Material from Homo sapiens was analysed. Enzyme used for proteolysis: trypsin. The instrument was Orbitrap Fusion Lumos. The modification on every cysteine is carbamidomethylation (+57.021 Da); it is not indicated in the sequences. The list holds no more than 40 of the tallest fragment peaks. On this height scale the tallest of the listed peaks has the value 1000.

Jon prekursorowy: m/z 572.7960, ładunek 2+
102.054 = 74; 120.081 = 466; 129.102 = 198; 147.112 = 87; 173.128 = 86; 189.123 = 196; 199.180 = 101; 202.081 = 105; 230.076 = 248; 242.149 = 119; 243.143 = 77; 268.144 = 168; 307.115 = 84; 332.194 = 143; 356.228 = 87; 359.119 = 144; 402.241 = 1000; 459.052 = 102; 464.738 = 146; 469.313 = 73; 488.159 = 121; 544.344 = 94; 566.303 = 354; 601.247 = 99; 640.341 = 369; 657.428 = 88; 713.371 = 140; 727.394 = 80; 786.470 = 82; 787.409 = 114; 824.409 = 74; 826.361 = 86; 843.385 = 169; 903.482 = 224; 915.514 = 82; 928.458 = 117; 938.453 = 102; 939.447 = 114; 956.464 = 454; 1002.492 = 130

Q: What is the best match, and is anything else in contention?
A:
- NDEELNKLLG (0.99)

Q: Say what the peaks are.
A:
imm. E	102.05
y2	189.12
a2	202.08
b2	230.08
int(LNK)	356.23
b3	359.12
int(LNKL)	469.31
b4	488.16
y5	544.34
b5	601.25
y6	657.43
y7	786.47
b7-NH3	826.36
b7	843.39
y8	915.51
b8-H2O	938.45
b8-NH3	939.45
b8	956.46

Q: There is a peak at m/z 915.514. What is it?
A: The identity of the m/z 915.514 peak is y8: the last 8 residues (EELNKLLG), charge 1+.